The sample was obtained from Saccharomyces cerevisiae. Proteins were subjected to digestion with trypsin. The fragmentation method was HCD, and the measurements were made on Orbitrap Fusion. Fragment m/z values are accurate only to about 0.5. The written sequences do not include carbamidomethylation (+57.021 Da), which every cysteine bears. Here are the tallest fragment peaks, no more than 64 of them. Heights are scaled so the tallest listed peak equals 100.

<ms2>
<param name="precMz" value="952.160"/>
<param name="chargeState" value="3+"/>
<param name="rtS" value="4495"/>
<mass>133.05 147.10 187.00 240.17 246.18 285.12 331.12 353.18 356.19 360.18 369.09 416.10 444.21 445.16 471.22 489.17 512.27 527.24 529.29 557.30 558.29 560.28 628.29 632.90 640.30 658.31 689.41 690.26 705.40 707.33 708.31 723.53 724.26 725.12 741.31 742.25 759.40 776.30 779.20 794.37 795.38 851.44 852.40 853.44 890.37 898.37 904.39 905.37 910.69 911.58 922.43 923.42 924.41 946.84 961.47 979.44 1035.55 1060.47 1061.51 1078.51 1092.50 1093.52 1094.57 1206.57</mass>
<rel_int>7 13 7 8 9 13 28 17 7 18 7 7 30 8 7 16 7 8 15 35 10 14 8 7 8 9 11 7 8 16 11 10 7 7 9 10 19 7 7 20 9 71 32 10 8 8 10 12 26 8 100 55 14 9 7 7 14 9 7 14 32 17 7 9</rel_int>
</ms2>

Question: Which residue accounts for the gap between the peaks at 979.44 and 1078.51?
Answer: Gap: 99.07 | Match: valine (V) | Residue mass: 99.07

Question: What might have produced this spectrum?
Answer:
1. IGCLITTYGVGELSALNGIAGSFAENVK, almost certain, 99%

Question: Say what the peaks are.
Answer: 147.10 (y1), 246.18 (y2), 331.12 (b3), 360.18 (y3), 444.21 (b4), 445.16 (b4 isotope), 471.22 (y4-H2O), 489.17 (y4), 529.29 (a5), 557.30 (b5), 558.29 (b5 isotope), 560.28 (y5), 632.90 (b12++), 640.30 (b6-H2O), 658.31 (b6), 689.41 (y6-H2O or b13++), 707.33 (y6), 741.31 (b7-H2O), 759.40 (b7), 776.30 (y7-H2O), 794.37 (y7), 795.38 (y7 isotope), 851.44 (y8), 852.40 (y8 isotope), 904.39 (b8-H2O or y9-H2O), 905.37 (y9-NH3 or b8-NH3), 910.69 (b18++), 922.43 (y9 or b8), 961.47 (b9-H2O), 979.44 (b9), 1035.55 (y10), 1060.47 (b10-H2O), 1061.51 (b10-H2O isotope), 1078.51 (b10), 1092.50 (y11), 1093.52 (y11 isotope), 1206.57 (y12)